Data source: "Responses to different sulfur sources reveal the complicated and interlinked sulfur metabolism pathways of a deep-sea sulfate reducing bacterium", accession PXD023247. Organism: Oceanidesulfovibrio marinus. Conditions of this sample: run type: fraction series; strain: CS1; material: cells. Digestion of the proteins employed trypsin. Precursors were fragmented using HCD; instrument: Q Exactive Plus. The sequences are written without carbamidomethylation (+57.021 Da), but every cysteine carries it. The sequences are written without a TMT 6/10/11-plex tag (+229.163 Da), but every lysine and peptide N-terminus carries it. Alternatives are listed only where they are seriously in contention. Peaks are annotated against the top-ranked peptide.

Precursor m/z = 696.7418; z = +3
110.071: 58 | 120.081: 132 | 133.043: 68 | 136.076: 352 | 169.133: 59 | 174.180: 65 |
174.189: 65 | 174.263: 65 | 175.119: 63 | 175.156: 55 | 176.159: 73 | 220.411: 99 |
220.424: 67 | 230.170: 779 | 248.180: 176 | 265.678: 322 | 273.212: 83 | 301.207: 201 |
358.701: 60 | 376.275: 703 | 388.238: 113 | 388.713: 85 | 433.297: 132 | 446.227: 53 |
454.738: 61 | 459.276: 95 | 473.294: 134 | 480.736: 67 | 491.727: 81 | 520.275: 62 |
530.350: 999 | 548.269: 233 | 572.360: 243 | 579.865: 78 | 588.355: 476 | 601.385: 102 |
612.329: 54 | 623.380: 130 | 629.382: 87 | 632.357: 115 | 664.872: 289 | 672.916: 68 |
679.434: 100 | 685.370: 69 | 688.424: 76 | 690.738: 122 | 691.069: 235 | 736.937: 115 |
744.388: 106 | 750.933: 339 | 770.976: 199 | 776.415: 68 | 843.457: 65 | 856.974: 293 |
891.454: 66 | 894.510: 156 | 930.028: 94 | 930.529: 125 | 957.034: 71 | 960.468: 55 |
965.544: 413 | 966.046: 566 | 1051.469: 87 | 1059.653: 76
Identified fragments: 376.28 -> y(1) +K; 588.36 -> y(3) +PD; 1059.65 -> y(5) +NK; 579.87 -> y(6)^2 +V; 623.38 -> y(7)^2 +S; 672.92 -> y(8)^2 +V; 770.98 -> y(10)^2 +PV; 894.51 -> y(12)^2 +SC; 301.21 -> b(1) +A; 388.24 -> b(2) +S; 548.27 -> b(3) +C; 744.39 -> b(5) +PV; 843.46 -> b(6) +V; 750.93 -> b(10)^2; 856.97 -> b(12)^2 +PD; 473.29 -> y(2)-H2O; 273.21 -> a(1); 520.28 -> a(3); 690.74 -> prec-H2O^3; 691.07 -> prec-NH3^3; 133.04 -> immonium C(cam); 230.17 -> intact tag
Rank 1: ASCPVVSVNKPDK (firm)
Elemental formula: C83[13C]12H161N20[15N]3O26S
Theoretical neutral mass: 2087.2017 Da
Mass error: +0.9 ppm
Intensity explained: 44%
Bonds covered: 9 of 12
Neutral mass: 2087.204 Da
Stretches of unproven order: P4-V5, N9-K10, P11-D12